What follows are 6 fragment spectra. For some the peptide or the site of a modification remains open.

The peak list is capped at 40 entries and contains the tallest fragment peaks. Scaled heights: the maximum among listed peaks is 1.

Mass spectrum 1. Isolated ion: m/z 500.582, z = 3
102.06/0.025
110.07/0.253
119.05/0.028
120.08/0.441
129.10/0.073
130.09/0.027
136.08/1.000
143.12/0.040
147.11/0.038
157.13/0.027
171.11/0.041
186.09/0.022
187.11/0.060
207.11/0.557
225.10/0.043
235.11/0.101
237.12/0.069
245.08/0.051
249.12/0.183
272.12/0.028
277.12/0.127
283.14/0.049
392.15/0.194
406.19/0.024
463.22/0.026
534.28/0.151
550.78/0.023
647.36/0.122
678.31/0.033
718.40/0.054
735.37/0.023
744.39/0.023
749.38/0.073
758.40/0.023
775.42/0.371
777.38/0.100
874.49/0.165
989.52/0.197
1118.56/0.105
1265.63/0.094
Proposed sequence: AYFEDVGALGC[+71.0371]RK
Estimated confidence: good
Other candidates: -
Marked peaks:
102.06/0.025 "imm(E)"
110.07/0.253 "unknown"
119.05/0.028 "unknown"
120.08/0.441 "imm(F)"
129.10/0.073 "y1-H2O"
130.09/0.027 "y1-NH3"
136.08/1.000 "imm(Y)"
143.12/0.040 "internal LG-CO"
147.11/0.038 "y1"
157.13/0.027 "unknown"
171.11/0.041 "internal LG"
186.09/0.022 "unknown"
187.11/0.060 "unknown"
207.11/0.557 "a2"
225.10/0.043 "unknown"
235.11/0.101 "b2"
237.12/0.069 "unknown"
245.08/0.051 "internal ED"
249.12/0.183 "internal FE-CO"
272.12/0.028 "internal DVG"
277.12/0.127 "internal FE"
283.14/0.049 "unknown"
392.15/0.194 "internal FED"
406.19/0.024 "unknown"
463.22/0.026 "unknown"
534.28/0.151 "y4"
550.78/0.023 "y10-H2O(2+)"
647.36/0.122 "unknown"
678.31/0.033 "unknown"
718.40/0.054 "y6"
735.37/0.023 "unknown"
744.39/0.023 "unknown"
749.38/0.073 "unknown"
758.40/0.023 "y7-NH3"
775.42/0.371 "y7"
777.38/0.100 "unknown"
874.49/0.165 "y8"
989.52/0.197 "y9"
1118.56/0.105 "y10"
1265.63/0.094 "y11"

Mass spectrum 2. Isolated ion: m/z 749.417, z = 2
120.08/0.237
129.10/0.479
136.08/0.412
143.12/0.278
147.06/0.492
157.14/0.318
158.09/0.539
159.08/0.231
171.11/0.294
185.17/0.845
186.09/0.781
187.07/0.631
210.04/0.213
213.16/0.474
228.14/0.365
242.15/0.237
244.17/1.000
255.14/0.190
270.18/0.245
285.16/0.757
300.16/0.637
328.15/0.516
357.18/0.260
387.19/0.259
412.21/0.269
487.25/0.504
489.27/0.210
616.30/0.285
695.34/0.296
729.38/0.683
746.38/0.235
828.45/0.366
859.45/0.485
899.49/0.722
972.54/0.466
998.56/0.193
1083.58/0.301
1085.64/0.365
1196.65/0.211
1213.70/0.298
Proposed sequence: NAVQLLLEQVQDK
Estimated confidence: firm
Other candidates: -
PTMs: none
Formula: C65H112N18O22
Intensity explained: 31%
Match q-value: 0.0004
Marked peaks:
120.08/0.237 "unknown"
129.10/0.479 "y1-H2O"
136.08/0.412 "unknown"
143.12/0.278 "unknown"
147.06/0.492 "unknown"
157.14/0.318 "unknown"
158.09/0.539 "a2"
159.08/0.231 "unknown"
171.11/0.294 "unknown"
185.17/0.845 "unknown"
186.09/0.781 "b2"
187.07/0.631 "unknown"
210.04/0.213 "unknown"
213.16/0.474 "unknown"
228.14/0.365 "unknown"
242.15/0.237 "unknown"
244.17/1.000 "unknown"
255.14/0.190 "unknown"
270.18/0.245 "unknown"
285.16/0.757 "b3"
300.16/0.637 "unknown"
328.15/0.516 "unknown"
357.18/0.260 "internal EQV"
387.19/0.259 "unknown"
412.21/0.269 "unknown"
487.25/0.504 "unknown"
489.27/0.210 "y4"
616.30/0.285 "unknown"
695.34/0.296 "unknown"
729.38/0.683 "unknown"
746.38/0.235 "y6"
828.45/0.366 "unknown"
859.45/0.485 "y7"
899.49/0.722 "unknown"
972.54/0.466 "y8"
998.56/0.193 "unknown"
1083.58/0.301 "unknown"
1085.64/0.365 "y9"
1196.65/0.211 "y10-NH3"
1213.70/0.298 "y10"

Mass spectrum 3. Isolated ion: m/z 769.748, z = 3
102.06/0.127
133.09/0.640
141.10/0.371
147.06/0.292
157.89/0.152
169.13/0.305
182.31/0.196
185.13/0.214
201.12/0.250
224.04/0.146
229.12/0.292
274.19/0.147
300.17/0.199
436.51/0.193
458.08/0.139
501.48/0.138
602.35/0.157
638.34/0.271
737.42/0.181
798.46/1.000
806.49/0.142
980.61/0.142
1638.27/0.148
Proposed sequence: IAVGPEAVGC[+71.0371]IDIEAPVIDNLK
Estimated confidence: tentative
Other candidates: -
Marked peaks:
102.06/0.127 "imm(E)"
133.09/0.640 "unknown"
141.10/0.371 "unknown"
147.06/0.292 "unknown"
157.89/0.152 "unknown"
169.13/0.305 "unknown"
182.31/0.196 "unknown"
185.13/0.214 "b2"
201.12/0.250 "unknown"
224.04/0.146 "unknown"
229.12/0.292 "unknown"
274.19/0.147 "unknown"
300.17/0.199 "unknown"
436.51/0.193 "unknown"
458.08/0.139 "unknown"
501.48/0.138 "unknown"
602.35/0.157 "y5"
638.34/0.271 "b7"
737.42/0.181 "b8"
798.46/1.000 "y7"
806.49/0.142 "unknown"
980.61/0.142 "unknown"
1638.27/0.148 "unknown"

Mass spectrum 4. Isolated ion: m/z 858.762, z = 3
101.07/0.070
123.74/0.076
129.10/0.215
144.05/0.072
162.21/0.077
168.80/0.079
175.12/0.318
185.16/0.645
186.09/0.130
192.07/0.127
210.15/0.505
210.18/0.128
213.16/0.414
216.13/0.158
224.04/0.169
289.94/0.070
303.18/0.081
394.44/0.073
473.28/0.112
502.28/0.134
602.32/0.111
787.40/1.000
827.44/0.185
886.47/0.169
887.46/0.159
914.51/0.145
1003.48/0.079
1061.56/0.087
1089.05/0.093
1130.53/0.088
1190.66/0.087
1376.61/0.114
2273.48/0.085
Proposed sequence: VLTNEEASKLIDMDEVGQEAVQR
Estimated confidence: good
Other candidates: -
PTMs: none
Formula: C107H180N30O41S
Intensity explained: 56%
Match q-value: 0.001
Marked peaks:
101.07/0.070 "imm(Q)"
123.74/0.076 "unknown"
129.10/0.215 "unknown"
144.05/0.072 "unknown"
162.21/0.077 "unknown"
168.80/0.079 "unknown"
175.12/0.318 "y1"
185.16/0.645 "a2"
186.09/0.130 "internal GQ"
192.07/0.127 "unknown"
210.15/0.505 "unknown"
210.18/0.128 "unknown"
213.16/0.414 "b2"
216.13/0.158 "internal SK"
224.04/0.169 "unknown"
289.94/0.070 "unknown"
303.18/0.081 "y2"
394.44/0.073 "unknown"
473.28/0.112 "y4"
502.28/0.134 "unknown"
602.32/0.111 "y5"
787.40/1.000 "y7"
827.44/0.185 "unknown"
886.47/0.169 "y8"
887.46/0.159 "unknown"
914.51/0.145 "unknown"
1003.48/0.079 "unknown"
1061.56/0.087 "unknown"
1089.05/0.093 "unknown"
1130.53/0.088 "y10"
1190.66/0.087 "unknown"
1376.61/0.114 "y12"
2273.48/0.085 "unknown"

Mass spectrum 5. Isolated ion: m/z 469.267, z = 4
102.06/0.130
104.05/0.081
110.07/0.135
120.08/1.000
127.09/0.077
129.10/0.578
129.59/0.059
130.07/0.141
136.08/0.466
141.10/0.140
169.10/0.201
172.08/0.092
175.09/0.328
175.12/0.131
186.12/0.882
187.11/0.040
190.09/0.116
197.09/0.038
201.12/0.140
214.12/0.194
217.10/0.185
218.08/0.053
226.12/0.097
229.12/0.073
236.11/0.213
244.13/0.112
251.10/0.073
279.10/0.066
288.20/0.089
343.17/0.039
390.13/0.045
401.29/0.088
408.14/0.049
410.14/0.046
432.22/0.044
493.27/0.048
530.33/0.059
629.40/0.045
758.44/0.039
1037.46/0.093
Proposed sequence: QVKPGDQLHLEVEIIR
Estimated confidence: good
Other candidates: -
PTMs: none
Formula: C83H140N24O25
Intensity explained: 12%
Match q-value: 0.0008
Marked peaks:
102.06/0.130 "imm(E)"
104.05/0.081 "unknown"
110.07/0.135 "imm(H)"
120.08/1.000 "unknown"
127.09/0.077 "unknown"
129.10/0.578 "unknown"
129.59/0.059 "unknown"
130.07/0.141 "unknown"
136.08/0.466 "unknown"
141.10/0.140 "unknown"
169.10/0.201 "unknown"
172.08/0.092 "unknown"
175.09/0.328 "unknown"
175.12/0.131 "y1"
186.12/0.882 "unknown"
187.11/0.040 "unknown"
190.09/0.116 "unknown"
197.09/0.038 "unknown"
201.12/0.140 "unknown"
214.12/0.194 "unknown"
217.10/0.185 "unknown"
218.08/0.053 "unknown"
226.12/0.097 "unknown"
229.12/0.073 "unknown"
236.11/0.213 "unknown"
244.13/0.112 "unknown"
251.10/0.073 "unknown"
279.10/0.066 "unknown"
288.20/0.089 "y2"
343.17/0.039 "unknown"
390.13/0.045 "unknown"
401.29/0.088 "y3"
408.14/0.049 "unknown"
410.14/0.046 "unknown"
432.22/0.044 "unknown"
493.27/0.048 "b5-NH3"
530.33/0.059 "y4"
629.40/0.045 "y5"
758.44/0.039 "y6"
1037.46/0.093 "unknown"

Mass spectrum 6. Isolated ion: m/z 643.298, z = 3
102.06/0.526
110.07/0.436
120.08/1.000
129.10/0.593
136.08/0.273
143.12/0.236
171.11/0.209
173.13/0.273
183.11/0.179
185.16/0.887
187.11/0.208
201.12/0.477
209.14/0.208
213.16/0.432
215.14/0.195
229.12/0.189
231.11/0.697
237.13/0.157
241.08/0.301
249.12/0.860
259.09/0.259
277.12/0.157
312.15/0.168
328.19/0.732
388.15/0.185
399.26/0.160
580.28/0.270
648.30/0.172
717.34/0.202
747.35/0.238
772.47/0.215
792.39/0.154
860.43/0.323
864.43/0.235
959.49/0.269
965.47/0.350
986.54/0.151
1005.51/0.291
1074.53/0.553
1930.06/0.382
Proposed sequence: EFEEVETVTFHYNQR
Estimated confidence: good
Other candidates: -
PTMs: none
Formula: C86H122N22O29
Intensity explained: 31%
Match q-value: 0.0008
Marked peaks:
102.06/0.526 "a1"
110.07/0.436 "imm(H)"
120.08/1.000 "imm(F)"
129.10/0.593 "unknown"
136.08/0.273 "imm(Y)"
143.12/0.236 "unknown"
171.11/0.209 "unknown"
173.13/0.273 "unknown"
183.11/0.179 "unknown"
185.16/0.887 "unknown"
187.11/0.208 "unknown"
201.12/0.477 "unknown"
209.14/0.208 "unknown"
213.16/0.432 "unknown"
215.14/0.195 "unknown"
229.12/0.189 "unknown"
231.11/0.697 "unknown"
237.13/0.157 "unknown"
241.08/0.301 "unknown"
249.12/0.860 "a2"
259.09/0.259 "unknown"
277.12/0.157 "b2"
312.15/0.168 "unknown"
328.19/0.732 "unknown"
388.15/0.185 "b3-H2O"
399.26/0.160 "unknown"
580.28/0.270 "y4"
648.30/0.172 "unknown"
717.34/0.202 "y5"
747.35/0.238 "unknown"
772.47/0.215 "unknown"
792.39/0.154 "unknown"
860.43/0.323 "unknown"
864.43/0.235 "unknown"
959.49/0.269 "unknown"
965.47/0.350 "y7"
986.54/0.151 "unknown"
1005.51/0.291 "unknown"
1074.53/0.553 "unknown"
1930.06/0.382 "unknown"

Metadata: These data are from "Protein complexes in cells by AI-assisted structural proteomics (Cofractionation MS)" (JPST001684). Sample origin: Bacillus subtilis subsp. subtilis str. 168. Proteins were subjected to digestion with trypsin. For these measurements the instrument was Q Exactive.